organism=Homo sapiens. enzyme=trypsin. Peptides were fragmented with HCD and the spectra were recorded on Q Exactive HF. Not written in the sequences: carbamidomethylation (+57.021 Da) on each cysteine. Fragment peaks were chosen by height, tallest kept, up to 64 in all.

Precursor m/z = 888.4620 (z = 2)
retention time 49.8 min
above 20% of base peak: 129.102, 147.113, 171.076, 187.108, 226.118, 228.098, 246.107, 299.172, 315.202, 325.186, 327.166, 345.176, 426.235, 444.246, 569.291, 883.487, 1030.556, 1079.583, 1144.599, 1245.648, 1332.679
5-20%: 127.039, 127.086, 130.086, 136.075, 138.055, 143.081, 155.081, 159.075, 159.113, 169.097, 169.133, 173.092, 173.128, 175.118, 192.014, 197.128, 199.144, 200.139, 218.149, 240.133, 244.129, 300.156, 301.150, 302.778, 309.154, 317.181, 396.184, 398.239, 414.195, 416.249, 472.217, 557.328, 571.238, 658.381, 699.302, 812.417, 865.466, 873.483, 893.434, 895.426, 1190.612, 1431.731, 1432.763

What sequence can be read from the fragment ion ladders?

The neutral mass calculated from the precursor m/z 888.4620 and charge 2+ is 1774.909 Da.

The y series is read from the C-terminus and starts from water plus a proton (19.018):
y1 147.113: +128.095 = K
y2 218.149: +71.036 = A
y3 315.202: +97.053 = P
y5 557.328: +242.126 = a gap consistent with E + L/I, or K + N
y6 658.381: +101.053 = T
y8 883.487: +225.106 = a gap consistent with P + Q
y9 1030.556: +147.069 = F
y10 1144.599: +114.043 = N
y11 1245.648: +101.049 = T
Remainder from the last y ion to MH+: 530.27 = unidentified residues

b-ion ladder, read starting at the N-terminus, from a single proton (1.007):
b2 187.108: +186.101 = a gap consistent with S + V
b3 244.129: +57.021 = G
b4 345.176: +101.047 = T
b5 444.246: +99.070 = V
b 893.434: +449.188 = unidentified residues
b 1332.679: +439.245 = unidentified residues

Between the cleavages of b 444.246 and y 1245.648, by the precursor mass: 87.03 = S
Between the cleavages of b 1332.679 and y 557.328, by the precursor mass: 113.08 = L/I
Between the cleavages of b 1332.679 and y 315.202, by the precursor mass: 129.04 = E

From these steps alone: {186.101}GTVSTNF{225.106}TLEPAK. Read L as L or I.

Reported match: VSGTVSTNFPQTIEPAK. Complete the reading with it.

Gap 186.101 -> VS (186.100)
Gap 225.106 -> PQ (225.111)
The whole peptide comes to 1774.910 Da, against 1774.909 measured.

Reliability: secure
Fragment matches: y1 at 147.113, y2 at 218.149, y3 at 315.202, y5 at 557.328, y6 at 658.381, y8 at 883.487, y9 at 1030.556, y10 at 1144.599, y11 at 1245.648, b2 at 187.108, b3 at 244.129, b4 at 345.176, b5 at 444.246, b9 at 893.434, b13 at 1332.679, y1-H2O at 129.102, y1-NH3 at 130.086, y2-H2O at 200.139, b2-H2O at 169.097, b3-H2O at 226.118, b4-H2O at 327.166, b5-H2O at 426.235, a2 at 159.113, a4 at 317.181, a5 at 416.249, int. GT at 159.075, int. SGT-H2O at 228.098, int. SGT at 246.107, int. PQTIE at 569.291